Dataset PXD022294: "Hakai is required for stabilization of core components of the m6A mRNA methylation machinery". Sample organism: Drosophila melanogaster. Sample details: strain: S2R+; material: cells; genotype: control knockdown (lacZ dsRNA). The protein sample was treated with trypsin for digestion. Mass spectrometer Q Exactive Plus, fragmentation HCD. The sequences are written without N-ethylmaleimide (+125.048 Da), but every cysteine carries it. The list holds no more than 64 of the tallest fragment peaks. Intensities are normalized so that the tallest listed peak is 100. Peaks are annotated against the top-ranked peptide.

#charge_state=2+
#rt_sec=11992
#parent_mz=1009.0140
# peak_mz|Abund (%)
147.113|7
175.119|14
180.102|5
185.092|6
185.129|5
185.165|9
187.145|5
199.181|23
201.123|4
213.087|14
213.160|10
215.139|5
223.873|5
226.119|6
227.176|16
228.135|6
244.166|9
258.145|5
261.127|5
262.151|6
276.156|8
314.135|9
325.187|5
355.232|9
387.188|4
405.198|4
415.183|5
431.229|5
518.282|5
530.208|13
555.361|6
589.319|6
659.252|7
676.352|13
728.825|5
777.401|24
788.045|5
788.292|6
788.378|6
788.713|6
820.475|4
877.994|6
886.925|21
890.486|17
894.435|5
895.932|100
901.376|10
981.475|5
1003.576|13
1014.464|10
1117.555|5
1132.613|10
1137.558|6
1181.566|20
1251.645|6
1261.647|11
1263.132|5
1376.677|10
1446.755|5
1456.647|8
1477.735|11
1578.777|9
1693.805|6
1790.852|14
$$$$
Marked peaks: 147.11: y1 | 185.09: int(PD-CO) | 185.13: int(AL) | 187.15: int(LT-CO) | 199.18: a2 | 213.09: int(PD) | 215.14: int(LT) | 227.18: b2 | 258.15: y2-H2O | 276.16: y2 | 314.14: int(PDT) | 387.19: y3-H2O | 405.20: y3 | 415.18: int(PDTT) | 518.28: y4 | 530.21: int(PDTTD) | 589.32: y5 | 659.25: int(PDTTDE) | 676.35: y6 | 777.40: y7 | 886.93: y16-H2O++ | 890.49: y8 | 895.93: y16++ | 1003.58: y9 | 1014.46: b9 | 1132.61: y10 | 1261.65: y11 | 1376.68: y12 | 1477.74: y13 | 1578.78: y14 | 1693.81: y15 | 1790.85: y16
Shortlist:
1. LLPDTTDEQ(deam)LLTSALEEK	firm
Theoretical neutral mass: 2016.0150 Da
Mass error: -0.8 ppm
Bond coverage: 16 of 17
Taxon: Drosophila melanogaster
Stretches of unproven order: none